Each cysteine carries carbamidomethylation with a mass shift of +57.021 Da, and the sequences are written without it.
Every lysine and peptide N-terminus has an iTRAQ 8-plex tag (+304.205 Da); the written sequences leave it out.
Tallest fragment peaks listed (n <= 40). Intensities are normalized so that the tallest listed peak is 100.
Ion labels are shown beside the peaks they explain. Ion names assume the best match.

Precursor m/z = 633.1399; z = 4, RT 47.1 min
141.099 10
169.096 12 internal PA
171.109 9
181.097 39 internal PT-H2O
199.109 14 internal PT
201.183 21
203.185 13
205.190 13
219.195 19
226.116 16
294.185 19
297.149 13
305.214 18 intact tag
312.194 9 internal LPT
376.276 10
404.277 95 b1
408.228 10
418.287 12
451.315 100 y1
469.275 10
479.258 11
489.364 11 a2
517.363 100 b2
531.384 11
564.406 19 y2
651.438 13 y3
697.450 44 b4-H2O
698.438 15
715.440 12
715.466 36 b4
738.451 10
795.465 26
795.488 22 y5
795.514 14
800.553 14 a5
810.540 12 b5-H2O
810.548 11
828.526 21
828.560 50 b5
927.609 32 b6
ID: VLPTLVPTLPAGASLGSSLK
Probability correct: 90%
Lower-ranked matches: n/a
Formula: C102[13C]14H201N27[15N]2O32; Bond coverage: 9 of 19; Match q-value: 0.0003; Source protein: Microtubule-associated protein (MAP4, A0ABI8AQJ9); Position in protein: 948-967

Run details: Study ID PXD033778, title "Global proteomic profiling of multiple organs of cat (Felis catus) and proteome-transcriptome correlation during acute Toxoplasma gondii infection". The material is from Felis catus. Sample conditions: time: 7 days post-infection. The sample was digested using trypsin. Instrument: TripleTOF 5600.